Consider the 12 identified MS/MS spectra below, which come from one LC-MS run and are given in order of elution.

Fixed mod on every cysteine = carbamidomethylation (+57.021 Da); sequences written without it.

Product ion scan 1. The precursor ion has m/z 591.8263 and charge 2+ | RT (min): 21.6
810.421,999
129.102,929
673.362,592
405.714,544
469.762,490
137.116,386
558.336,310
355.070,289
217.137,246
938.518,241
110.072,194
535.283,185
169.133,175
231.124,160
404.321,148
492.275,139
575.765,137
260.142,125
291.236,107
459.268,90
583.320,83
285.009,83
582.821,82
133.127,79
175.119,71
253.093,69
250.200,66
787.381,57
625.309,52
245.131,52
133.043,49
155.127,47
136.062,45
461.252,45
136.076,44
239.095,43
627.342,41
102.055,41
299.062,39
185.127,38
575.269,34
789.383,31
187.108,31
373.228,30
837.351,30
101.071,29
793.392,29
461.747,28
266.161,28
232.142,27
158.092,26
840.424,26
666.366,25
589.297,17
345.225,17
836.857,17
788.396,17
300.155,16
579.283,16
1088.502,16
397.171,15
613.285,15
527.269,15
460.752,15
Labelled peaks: y1 +R (175.119), y2 +G (232.142), y3 +L (345.225), y4 +N (459.268), y5 +V (558.336), y6 +D (673.362), y7 +H (810.421), y7 2+ (405.714), y8 +K (938.518), y8 2+ (469.762), y9 2+ +M (535.283), b2 +LM (245.131), b3 +K (373.228), b5 +HD (625.309), y1-NH3 (158.092), y7-NH3 (793.392), y8-H2O 2+ (460.752), y8-NH3 2+ (461.252), b4-H2O (492.275), a2 (217.137), prec-H2O 2+ (582.821), int HD (253.093), int MK (260.142), int KH (266.161), imm. H (110.072), prec-H2O 2+ isotope (583.320)
Possible peptides: {"LMKHDVNLGR": 0.99}

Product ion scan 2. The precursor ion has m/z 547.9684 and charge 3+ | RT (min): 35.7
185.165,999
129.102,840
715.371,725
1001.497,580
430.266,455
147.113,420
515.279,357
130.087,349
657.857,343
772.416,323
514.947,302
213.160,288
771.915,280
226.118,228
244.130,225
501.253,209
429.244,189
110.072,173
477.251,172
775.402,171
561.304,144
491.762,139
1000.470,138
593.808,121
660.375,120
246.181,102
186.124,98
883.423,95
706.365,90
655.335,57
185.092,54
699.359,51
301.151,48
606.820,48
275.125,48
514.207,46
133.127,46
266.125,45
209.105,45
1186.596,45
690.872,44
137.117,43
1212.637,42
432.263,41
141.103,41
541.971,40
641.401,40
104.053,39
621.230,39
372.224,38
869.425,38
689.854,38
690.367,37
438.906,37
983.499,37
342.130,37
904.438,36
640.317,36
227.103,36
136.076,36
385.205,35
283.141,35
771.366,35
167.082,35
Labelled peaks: y1 +K (147.113), y2 +V (246.181), y4 +PS (430.266), y5 +M (561.304), y6 +V (660.375), y7 +D (775.402), y8 +E (904.438), y9 +P (1001.497), y9 2+ (501.253), y11 2+ +GK (593.808), y12 2+ +K (657.857), y12 3+ (438.906), y13 2+ +D (715.371), y13 3+ (477.251), y14 2+ +L (771.915), y14 3+ (514.947), b2 +VL (213.160), b6 (641.401), b9 2+ +PED (491.762), b11 +VM (1212.637), b11 2+ (606.820), y1-H2O (129.102), y1-NH3 (130.087), y13-H2O 2+ (706.365), b13-H2O 2+ (689.854), a2 (185.165), prec-H2O 3+ (541.971), int PS-H2O (167.082), int PS (185.092), int KG (186.124), int PE (227.103), int DK (244.130), int DKG (301.151), int PED (342.130), int DKGK (429.244), imm. M (104.053), y14 3+ isotope (515.279), y14 2+ isotope (772.416)
Possible peptides: {"VLDKGKPEDVMPSVK": 0.99}

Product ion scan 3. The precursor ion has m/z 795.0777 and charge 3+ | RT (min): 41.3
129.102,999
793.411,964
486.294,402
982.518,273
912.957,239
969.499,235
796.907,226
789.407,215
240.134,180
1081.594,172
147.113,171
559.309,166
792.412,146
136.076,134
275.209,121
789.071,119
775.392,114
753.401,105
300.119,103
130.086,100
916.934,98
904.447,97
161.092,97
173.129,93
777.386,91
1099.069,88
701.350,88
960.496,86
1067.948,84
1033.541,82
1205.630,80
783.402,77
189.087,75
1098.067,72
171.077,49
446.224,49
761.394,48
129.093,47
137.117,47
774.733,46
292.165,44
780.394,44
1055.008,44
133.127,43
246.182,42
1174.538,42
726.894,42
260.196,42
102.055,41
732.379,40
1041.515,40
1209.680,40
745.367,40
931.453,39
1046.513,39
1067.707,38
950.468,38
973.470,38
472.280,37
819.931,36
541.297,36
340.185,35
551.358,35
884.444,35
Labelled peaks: y1 +K (147.113), y2 +K (275.209), y4 +LY (551.358), y6 +SD (753.401), y8 +TQ (982.518), y9 +V (1081.594), y9 2+ (541.297), y10 +K (1209.680), y12 2+ +NE (726.894), y13 2+ +W (819.931), y14 2+ +E (884.444), y15 2+ +G (912.957), y16 2+ +L (969.499), y17 2+ +K (1033.541), y18 2+ +E (1098.067), y18 3+ (732.379), y19 3+ +S (761.394), b2 +TS (189.087), b4 +EK (446.224), b5 +L (559.309), b7 +GE (745.367), b8 +W (931.453), b10 +NE (1174.538), b12 2+ +KV (701.350), b16 2+ (916.934), b17 2+ +L (973.470), b18 2+ +Y (1055.008), y1-H2O (129.102), y1-NH3 (130.086), y15-NH3 2+ (904.447), y16-H2O 2+ (960.496), b2-H2O (171.077), b3-H2O (300.119), b18-NH3 2+ (1046.513), a2 (161.092), prec-H2O 3+ (789.071), prec-NH3 3+ (789.407), int YK (292.165), imm. E (102.055), imm. Y (136.076)
Possible peptides: {"TSEKLGEWNEKVTQSDLYKK": 0.99}

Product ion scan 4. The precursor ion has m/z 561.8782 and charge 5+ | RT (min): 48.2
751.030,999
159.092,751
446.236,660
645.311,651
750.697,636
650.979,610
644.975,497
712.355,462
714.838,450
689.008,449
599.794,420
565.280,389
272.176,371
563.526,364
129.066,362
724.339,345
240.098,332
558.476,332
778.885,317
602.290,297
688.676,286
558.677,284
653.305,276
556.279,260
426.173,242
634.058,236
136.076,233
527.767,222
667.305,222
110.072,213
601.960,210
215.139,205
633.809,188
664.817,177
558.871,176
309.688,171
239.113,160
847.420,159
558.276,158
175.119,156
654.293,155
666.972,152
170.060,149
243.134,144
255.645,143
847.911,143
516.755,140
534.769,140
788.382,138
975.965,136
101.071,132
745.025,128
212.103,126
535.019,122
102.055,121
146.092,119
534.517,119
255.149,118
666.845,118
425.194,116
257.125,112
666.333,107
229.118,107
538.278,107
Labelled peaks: y1 +R (175.119), y5 2+ (309.688), y8 2+ +GSE (446.236), y9 2+ +Y (527.767), y11 2+ +SG (599.794), y13 2+ +TE (714.838), y14 2+ +K (778.885), y15 2+ +H (847.420), y15 3+ (565.280), y17 2+ +EQ (975.965), y17 3+ (650.979), y18 3+ +I (688.676), y19 3+ +A (712.355), y20 3+ +D (750.697), b2 +QQ (257.125), b14 2+ (847.911), b2-H2O (239.113), b2-NH3 (240.098), b3-H2O (425.194), b3-NH3 (426.173), b4-H2O (538.278), b5-H2O (653.305), b5-NH3 (654.293), b6-H2O (724.339), a1 (101.071), prec-H2O 5+ (558.276), prec-NH3 5+ (558.476), int IE-CO (215.139), int ID (229.118), int IE (243.134), imm. E (102.055), imm. H (110.072), imm. Y (136.076), imm. W (159.092), prec-NH3 5+ isotope (558.677), y18 3+ isotope (689.008), y20 3+ isotope (751.030)
Possible peptides: {"QQWIDAIEQHKTESGYGSESSLRR": 0.99}

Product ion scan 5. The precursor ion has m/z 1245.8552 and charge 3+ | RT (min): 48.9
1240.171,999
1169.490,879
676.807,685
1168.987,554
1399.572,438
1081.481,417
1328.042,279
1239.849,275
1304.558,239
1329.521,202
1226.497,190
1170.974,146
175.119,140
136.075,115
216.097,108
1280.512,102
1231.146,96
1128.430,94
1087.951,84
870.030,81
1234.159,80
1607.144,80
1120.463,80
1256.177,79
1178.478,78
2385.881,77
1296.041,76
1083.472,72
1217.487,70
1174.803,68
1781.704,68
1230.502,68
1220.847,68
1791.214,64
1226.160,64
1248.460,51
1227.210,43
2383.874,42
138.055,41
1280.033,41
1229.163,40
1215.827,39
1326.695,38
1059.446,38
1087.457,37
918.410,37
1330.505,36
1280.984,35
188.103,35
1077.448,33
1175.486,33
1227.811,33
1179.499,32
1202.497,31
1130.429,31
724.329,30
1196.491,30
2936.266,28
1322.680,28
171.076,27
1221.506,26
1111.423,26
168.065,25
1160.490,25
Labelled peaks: y1 +R (175.119), y7 (724.329), y9 +GH (918.410), y10 +Y (1081.481), y11 +D (1196.491), y12 2+ +R (676.807), y21 2+ (1087.457), y22 2+ +Y (1168.987), y23 2+ +D (1226.497), y24 2+ +R (1304.558), b2 +NT (216.097), b10 (1128.430), b12 +RD (1399.572), b24 2+ (1328.042), y11-H2O (1178.478), y11-NH3 (1179.499), y22-NH3 2+ (1160.490), y23-H2O 2+ (1217.487), y24-NH3 2+ (1296.041), b10-NH3 (1111.423), a2 (188.103), prec-H2O 3+ (1239.849), prec-NH3 3+ (1240.171), imm. Y (136.075), y21 2+ isotope (1087.951), y22 2+ isotope (1169.490)
Possible peptides: {"NTYQGFNGMDRDYGPGSYGGMDRDYGHGSYGGQR": 0.90}

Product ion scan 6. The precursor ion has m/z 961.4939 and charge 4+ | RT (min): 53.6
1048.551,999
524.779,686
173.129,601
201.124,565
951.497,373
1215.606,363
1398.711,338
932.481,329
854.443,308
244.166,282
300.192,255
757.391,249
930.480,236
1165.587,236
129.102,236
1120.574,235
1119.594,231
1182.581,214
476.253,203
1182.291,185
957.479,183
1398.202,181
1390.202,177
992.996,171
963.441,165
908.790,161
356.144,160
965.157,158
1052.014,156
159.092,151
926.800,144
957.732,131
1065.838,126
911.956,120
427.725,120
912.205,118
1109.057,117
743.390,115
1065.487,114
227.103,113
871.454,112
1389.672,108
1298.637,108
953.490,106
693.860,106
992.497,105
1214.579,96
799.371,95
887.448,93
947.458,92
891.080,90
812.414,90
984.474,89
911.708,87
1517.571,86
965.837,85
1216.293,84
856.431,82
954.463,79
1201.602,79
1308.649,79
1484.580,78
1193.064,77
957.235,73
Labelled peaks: y2 +PK (244.166), y7 (757.391), y8 +P (854.443), y8 2+ (427.725), y9 +P (951.497), y9 2+ (476.253), y10 +P (1048.551), y10 2+ (524.779), y11 +A (1119.594), y17 2+ (930.480), y21 2+ (1165.587), b2 +SI (201.124), b3 +V (300.192), b16 2+ (992.497), b21 2+ (1298.637), b22 3+ +K (908.790), b23 2+ +A (1398.202), b23 3+ (932.481), y1-H2O (129.102), a2 (173.129), prec-NH3 4+ (957.235), int EP (227.103), int EPE (356.144), imm. W (159.092), prec-NH3 4+ isotope (957.479), prec-NH3 4+ 2nd isotope (957.732), b16 2+ isotope (992.996), b23 2+ isotope (1398.711)
Possible peptides: {"SIVWDEKKNQWVNLNEPEEEKKAPPPPPTSMPK": 0.90}

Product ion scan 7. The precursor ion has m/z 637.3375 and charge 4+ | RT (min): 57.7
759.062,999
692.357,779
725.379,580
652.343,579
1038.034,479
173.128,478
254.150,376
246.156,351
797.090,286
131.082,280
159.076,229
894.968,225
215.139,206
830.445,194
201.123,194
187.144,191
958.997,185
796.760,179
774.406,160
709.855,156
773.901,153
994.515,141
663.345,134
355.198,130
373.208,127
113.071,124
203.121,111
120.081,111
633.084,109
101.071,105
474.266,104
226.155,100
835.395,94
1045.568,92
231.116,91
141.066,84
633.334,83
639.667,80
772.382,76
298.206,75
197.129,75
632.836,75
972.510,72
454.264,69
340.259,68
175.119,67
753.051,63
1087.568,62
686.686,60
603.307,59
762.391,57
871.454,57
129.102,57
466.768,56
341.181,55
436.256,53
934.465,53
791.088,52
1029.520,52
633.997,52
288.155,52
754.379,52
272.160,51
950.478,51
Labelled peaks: y1 +R (175.119), y2 +A (246.156), y4 +VE (474.266), y5 +E (603.307), y7 +TM (835.395), y8 +V (934.465), y11 2+ +NRV (652.343), y12 2+ +D (709.855), y13 2+ +K (773.901), y14 2+ +L (830.445), y15 2+ +E (894.968), y16 2+ +Q (958.997), y16 3+ (639.667), y17 2+ +A (994.515), y17 3+ (663.345), y18 2+ +S (1038.034), y18 3+ (692.357), y19 2+ +V (1087.568), y19 3+ (725.379), y20 3+ +T (759.062), y21 3+ +I (796.760), b2 +GT (159.076), b3 +I (272.160), b4 +T (373.208), b18 2+ (972.510), y16-NH3 2+ (950.478), y18-NH3 2+ (1029.520), b2-H2O (141.066), b3-H2O (254.150), b4-H2O (355.198), b5-H2O (454.264), a2 (131.082), prec-H2O 4+ (632.836), prec-NH3 4+ (633.084), int TV-CO (173.128), int TI-CO (187.144), int TI-H2O (197.129), int TV (201.123), int TI (215.139), int TVS (288.155), imm. Q (101.071), prec-NH3 4+ isotope (633.334), y13 2+ isotope (774.406), y21 3+ isotope (797.090)
Possible peptides: {"GTITVSAQELKDNRVVTMEVEAR": 0.99}

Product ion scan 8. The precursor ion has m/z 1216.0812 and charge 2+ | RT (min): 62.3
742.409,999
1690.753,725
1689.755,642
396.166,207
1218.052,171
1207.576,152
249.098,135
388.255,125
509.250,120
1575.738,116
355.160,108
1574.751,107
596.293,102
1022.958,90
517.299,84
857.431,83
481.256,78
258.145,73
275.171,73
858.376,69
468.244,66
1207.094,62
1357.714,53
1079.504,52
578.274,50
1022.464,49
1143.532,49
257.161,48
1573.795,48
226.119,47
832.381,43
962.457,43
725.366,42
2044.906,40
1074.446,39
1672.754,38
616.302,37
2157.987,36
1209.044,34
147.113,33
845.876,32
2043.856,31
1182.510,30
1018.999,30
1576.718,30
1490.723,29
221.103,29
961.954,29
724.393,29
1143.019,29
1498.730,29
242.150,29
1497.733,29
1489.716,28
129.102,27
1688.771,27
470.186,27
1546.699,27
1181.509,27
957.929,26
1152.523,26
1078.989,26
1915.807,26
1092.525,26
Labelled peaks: y1 +K (147.113), y2 +Q (275.171), y3 +L (388.255), y4 +E (517.299), y6 +PQ (742.409), y7 +D (857.431), y12 (1357.714), y14 +TD (1573.795), y17 2+ +SFD (961.954), b2 +[-17.0265]-QH (249.098), b3 +F (396.166), b4 +I (509.250), b5 +S (596.293), b7 +FD (858.376), b9 +TD (1074.446), b14 (1574.751), b15 +D (1689.755), b17 2+ +PQ (957.929), b18 2+ +E (1022.464), b19 2+ +L (1078.989), b20 2+ +Q (1143.019), y1-H2O (129.102), y2-H2O (257.161), y2-NH3 (258.145), y6-H2O (724.393), b5-H2O (578.274), b15-NH3 (1672.754), a2 (221.103), a4 (481.256), prec-H2O 2+ (1207.094), prec-NH3 2+ (1207.576), int PQ (226.119), int LQ (242.150), int PQE (355.160), int PQEL (468.244), int DPQE (470.186), y17 2+ isotope (962.457), b18 2+ isotope (1022.958), b15 isotope (1690.753)
Possible peptides: {"[-17.0265]-QHFISFDTDRSGTVDPQELQK": 0.99}

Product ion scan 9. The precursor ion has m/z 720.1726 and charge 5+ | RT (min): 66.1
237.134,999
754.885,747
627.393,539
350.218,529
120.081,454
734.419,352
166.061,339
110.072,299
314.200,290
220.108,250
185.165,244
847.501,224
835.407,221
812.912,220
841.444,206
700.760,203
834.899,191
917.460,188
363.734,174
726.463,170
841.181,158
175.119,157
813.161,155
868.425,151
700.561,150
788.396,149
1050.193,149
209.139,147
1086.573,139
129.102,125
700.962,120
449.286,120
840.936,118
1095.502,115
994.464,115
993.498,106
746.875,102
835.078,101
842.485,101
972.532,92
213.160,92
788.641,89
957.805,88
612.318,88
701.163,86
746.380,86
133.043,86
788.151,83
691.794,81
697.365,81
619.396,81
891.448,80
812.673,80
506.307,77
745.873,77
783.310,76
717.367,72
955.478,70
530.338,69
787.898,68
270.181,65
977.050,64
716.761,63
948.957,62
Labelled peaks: y1 +R (175.119), y4 +NIK (530.338), y5 +P (627.393), y5 2+ (314.200), y6 +V (726.463), y6 2+ (363.734), y8 +MD (972.532), y9 +N (1086.573), y10 2+ +H (612.318), y13 2+ +PST (754.885), y14 2+ +C (834.899), y15 2+ +I (891.448), y16 2+ +D (948.957), y22 3+ (868.425), y23 3+ +F (917.460), y25 3+ +DI (993.498), y27 3+ +GI (1050.193), b2 +VH (237.134), b3 +L (350.218), b4 +V (449.286), b5 +G (506.307), b6 +I (619.396), b7 +D (734.419), b8 +I (847.501), b25 3+ (957.805), y13-H2O 2+ (745.873), y13-NH3 2+ (746.380), a2 (209.139), prec-NH3 5+ (716.761), int LV-CO (185.165), int LV (213.160), int LVG (270.181), imm. H (110.072), imm. F (120.081), imm. C(cam) (133.043), y13-NH3 2+ isotope (746.875), y14 2+ isotope (835.407)
Possible peptides: {"VHLVGIDIFTGKKYEDICPSTHNMDVPNIKR": 0.99}

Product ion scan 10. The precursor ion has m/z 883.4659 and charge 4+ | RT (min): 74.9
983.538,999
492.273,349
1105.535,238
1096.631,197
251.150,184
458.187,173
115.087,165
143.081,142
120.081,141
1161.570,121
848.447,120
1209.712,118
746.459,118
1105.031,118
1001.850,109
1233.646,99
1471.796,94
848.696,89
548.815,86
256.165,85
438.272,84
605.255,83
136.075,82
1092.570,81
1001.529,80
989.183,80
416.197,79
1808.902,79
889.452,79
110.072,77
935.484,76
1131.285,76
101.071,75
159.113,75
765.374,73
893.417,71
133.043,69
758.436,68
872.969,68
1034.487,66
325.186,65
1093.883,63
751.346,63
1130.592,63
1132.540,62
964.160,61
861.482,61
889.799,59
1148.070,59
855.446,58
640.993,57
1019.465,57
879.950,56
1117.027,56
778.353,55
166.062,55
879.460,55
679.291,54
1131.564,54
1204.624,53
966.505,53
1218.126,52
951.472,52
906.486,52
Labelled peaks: y6 (758.436), y8 +PQ (983.538), y8 2+ (492.273), y9 +I (1096.631), y9 2+ (548.815), y10 +I (1209.712), y15 2+ (906.486), y26 3+ (1001.529), y28 3+ +CI (1092.570), b1 +[+43.0058]-V (143.081), b2 +I (256.165), b3 +C (416.197), b17 3+ (640.993), b19 2+ +CQ (1105.031), b20 2+ +I (1161.570), b21 2+ +I (1218.126), y8-NH3 (966.505), b7-H2O (848.447), a1 (115.087), imm. Q (101.071), imm. H (110.072), imm. C(cam) (133.043), b19 2+ isotope (1105.535)
Possible peptides: {"[+43.0058]-VICILSHPIKNTNDANSCQIIIPQNQVNRK": 0.90}

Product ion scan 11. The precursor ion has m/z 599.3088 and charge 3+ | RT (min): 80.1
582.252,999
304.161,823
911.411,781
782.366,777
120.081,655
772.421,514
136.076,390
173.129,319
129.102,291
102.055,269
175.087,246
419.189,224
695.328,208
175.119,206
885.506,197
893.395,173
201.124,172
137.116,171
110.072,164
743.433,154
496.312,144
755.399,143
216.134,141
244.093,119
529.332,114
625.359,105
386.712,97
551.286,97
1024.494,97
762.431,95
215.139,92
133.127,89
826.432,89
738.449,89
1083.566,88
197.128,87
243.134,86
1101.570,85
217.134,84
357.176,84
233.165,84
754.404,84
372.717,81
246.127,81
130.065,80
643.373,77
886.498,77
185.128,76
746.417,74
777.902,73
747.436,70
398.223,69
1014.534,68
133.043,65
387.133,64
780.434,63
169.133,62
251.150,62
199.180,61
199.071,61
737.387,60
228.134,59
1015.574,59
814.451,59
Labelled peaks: y1 +R (175.119), y2 +E (304.161), y3 +D (419.189), y4 +Y (582.252), y5 +I (695.328), y6 +S (782.366), y7 +E (911.411), y8 +I (1024.494), b2 +SK (216.134), b5 +SLL (529.332), b6 +N (643.373), b7 +E (772.421), b7 2+ (386.712), b8 +I (885.506), b9 +E (1014.534), b10 +S (1101.570), b10 2+ (551.286), y7-H2O (893.395), b6-H2O (625.359), b7-H2O (754.404), b7-NH3 (755.399), b10-H2O (1083.566), int SL-CO (173.129), int SL (201.124), int EI-CO (215.139), int LN (228.134), int EI (243.134), int NE (244.093), int LNE (357.176), imm. E (102.055), imm. Y (136.076)
Possible peptides: {"SKSLLNEIESIYDER": 0.99}

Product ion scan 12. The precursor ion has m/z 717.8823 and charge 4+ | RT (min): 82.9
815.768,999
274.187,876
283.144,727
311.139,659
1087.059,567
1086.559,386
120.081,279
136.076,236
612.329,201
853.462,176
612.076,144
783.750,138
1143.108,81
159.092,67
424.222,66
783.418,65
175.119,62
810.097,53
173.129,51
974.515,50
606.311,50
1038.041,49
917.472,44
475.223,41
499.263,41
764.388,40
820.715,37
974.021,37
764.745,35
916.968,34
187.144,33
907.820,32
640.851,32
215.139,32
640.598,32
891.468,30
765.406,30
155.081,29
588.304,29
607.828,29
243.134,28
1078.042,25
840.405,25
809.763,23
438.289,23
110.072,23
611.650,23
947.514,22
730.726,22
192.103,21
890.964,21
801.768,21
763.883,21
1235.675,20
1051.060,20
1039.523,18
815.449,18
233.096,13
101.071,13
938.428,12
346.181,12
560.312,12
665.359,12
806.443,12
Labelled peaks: y1 +R (175.119), y2 +V (274.187), y5 +IYD (665.359), y9 2+ (606.311), y12 2+ +VSE (763.883), y16 2+ (974.021), y18 3+ +SR (730.726), y20 3+ +GT (783.418), y21 3+ +P (815.768), y21 4+ (612.076), y22 3+ +L (853.462), y23 3+ +Y (907.820), b2 +FY (311.139), b3 +L (424.222), a2 (283.144), int PG (155.081), int EI-CO (215.139), int EI (243.134), int PGTSR (499.263), imm. F (120.081), imm. Y (136.076), y21 4+ isotope (612.329), y20 3+ isotope (783.750), y16 2+ isotope (974.515)
Possible peptides: {"FYLPGTSRPPIIVSEFRNEIYDVR": 0.99}

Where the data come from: The sample material stems from Homo sapiens. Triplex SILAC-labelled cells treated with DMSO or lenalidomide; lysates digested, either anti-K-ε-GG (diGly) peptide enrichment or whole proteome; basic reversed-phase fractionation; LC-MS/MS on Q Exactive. Sample details: extract: whole proteome; method: triplex SILAC (light/medium/heavy), basic reversed-phase fractionation, Q Exactive; silac mix: light DMSO, medium lenalidomide 1 uM, heavy lenalidomide 10 uM; fraction: 03. Digestion of the proteins employed trypsin. The method of fragmentation was HCD.